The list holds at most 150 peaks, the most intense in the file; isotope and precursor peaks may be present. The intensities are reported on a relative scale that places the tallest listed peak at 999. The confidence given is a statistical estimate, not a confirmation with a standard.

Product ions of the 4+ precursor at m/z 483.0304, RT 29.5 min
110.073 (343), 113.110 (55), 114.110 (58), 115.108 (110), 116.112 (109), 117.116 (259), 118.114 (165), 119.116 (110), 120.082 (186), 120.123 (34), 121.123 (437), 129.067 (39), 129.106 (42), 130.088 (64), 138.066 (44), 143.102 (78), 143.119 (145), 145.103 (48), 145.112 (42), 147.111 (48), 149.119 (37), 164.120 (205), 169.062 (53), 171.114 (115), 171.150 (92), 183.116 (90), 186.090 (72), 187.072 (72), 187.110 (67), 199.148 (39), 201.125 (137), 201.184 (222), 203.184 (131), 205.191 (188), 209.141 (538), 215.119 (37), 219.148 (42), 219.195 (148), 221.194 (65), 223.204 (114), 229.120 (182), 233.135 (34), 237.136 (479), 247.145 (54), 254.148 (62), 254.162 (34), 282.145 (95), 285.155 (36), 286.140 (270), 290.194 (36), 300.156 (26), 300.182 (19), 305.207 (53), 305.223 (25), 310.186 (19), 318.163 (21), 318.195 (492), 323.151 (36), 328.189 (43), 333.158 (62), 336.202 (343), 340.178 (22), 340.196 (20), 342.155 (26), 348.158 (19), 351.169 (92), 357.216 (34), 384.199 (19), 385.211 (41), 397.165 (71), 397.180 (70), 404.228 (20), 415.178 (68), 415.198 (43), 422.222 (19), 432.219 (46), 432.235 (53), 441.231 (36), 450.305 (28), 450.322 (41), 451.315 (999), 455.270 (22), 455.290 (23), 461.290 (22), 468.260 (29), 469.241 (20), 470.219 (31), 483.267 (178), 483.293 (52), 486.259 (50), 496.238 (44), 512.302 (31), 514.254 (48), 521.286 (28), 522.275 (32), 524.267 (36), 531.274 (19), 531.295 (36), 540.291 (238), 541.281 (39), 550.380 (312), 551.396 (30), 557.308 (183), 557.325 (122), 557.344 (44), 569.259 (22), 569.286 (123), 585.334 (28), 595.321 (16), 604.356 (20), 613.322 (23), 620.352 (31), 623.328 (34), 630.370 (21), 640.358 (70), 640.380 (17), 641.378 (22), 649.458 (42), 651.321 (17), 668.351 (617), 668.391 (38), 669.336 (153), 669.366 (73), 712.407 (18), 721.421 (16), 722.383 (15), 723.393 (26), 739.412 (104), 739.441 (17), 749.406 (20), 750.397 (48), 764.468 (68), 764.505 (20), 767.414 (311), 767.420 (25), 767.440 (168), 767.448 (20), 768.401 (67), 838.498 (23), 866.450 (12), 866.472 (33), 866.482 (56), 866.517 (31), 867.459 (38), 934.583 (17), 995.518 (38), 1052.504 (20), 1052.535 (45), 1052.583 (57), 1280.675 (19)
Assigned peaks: 451.315 y1, 550.380 y2, 649.458 y3, 764.468 y4, 934.583 y6, 237.136 b2, 336.202 b3, 540.291 b5, 668.351 b6, 767.414 b7, 866.482 b8, 995.518 b9, 1052.535 b10, 1280.675 b12, 318.195 b3-H2O, 233.135 b4-H2O++, 522.275 b5-H2O, 651.321 b6-NH3, 749.406 b7-H2O, 750.397 b7-NH3, 209.141 a2, 187.072 int. EG, 219.148 int. VF-CO, 247.145 int. VF, 285.155 int. GQV, 286.140 int. VEG, 415.178 int. EGLD, 432.219 int. VFGQ, 110.073 immonium H, 113.110 reporter, 114.110 reporter, 115.108 reporter, 116.112 reporter, 117.116 reporter, 118.114 reporter, 119.116 reporter, 121.123 reporter
Best candidate: HVVFGQVVEGLDVVK(+304.21)
P(correct): 99%
Mods: an iTRAQ 8-plex tag on K15; Chemical formula: C82[13C]7H145N22[15N]O24; Explained intensity: 52%; From protein: Peptidyl-prolyl cis-trans isomerase (CYC, G9HPX8); Protein positions: 133-147; Organism: Arachis hypogaea; Stretches of unproven order: H1-V2, F4-G5

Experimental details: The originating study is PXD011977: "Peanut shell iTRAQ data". Species: Arachis hypogaea. Experimental condition: run type: fraction series; material: shell; extract: high-pH reversed-phase peptide fraction; itraq channels: mixed treatment conditions. Proteolysis: trypsin. The instrument was TripleTOF 5600.